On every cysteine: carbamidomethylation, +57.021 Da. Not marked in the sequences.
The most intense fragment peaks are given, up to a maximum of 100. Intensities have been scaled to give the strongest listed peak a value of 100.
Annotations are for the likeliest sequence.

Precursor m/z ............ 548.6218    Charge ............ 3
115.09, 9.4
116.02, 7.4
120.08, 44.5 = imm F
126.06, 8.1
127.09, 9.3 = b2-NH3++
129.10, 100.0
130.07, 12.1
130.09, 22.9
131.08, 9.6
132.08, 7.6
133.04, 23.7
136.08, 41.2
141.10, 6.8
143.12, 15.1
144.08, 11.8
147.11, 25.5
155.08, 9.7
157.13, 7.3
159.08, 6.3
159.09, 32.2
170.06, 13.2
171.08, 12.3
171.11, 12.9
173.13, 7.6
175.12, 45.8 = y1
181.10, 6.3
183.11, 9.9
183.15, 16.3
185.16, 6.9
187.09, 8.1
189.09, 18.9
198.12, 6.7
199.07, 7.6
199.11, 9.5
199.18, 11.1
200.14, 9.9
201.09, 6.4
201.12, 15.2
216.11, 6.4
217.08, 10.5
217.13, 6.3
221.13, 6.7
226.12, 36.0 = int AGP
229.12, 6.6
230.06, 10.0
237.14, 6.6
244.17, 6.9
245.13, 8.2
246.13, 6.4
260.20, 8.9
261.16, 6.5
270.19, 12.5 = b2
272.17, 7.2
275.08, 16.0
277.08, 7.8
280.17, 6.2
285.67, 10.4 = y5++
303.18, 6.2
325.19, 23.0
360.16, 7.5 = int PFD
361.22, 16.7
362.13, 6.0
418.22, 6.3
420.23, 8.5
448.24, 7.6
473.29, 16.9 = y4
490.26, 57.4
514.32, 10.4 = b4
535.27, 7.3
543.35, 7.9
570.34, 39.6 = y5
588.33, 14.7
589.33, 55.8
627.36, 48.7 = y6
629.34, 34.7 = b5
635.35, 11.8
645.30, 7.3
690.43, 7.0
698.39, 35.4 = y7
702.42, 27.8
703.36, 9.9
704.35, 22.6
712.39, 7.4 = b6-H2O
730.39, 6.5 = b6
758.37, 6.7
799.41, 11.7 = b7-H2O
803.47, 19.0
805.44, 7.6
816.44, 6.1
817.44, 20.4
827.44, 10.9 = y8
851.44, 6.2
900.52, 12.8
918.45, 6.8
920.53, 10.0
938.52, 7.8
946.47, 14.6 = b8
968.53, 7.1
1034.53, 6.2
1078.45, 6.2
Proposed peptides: {"RIPFDTSEAGPGQLR": "very strong"}
Mods: none
Elemental formula: C71H114N22O23
Precursor error: +0.5 ppm
Share of listed intensity explained: 27%
Cleavages seen: 10 of 14
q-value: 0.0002
Neutral mass: 1642.844 Da
Residues the ladder does not order: R1-I2, P3-F4, G12-L14

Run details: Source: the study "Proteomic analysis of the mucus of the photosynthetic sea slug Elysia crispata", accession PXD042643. The sample was obtained from Elysia crispata. The sample: material: mucus; time: adult. Digest: trypsin. Instrument = Q Exactive; fragmentation = HCD.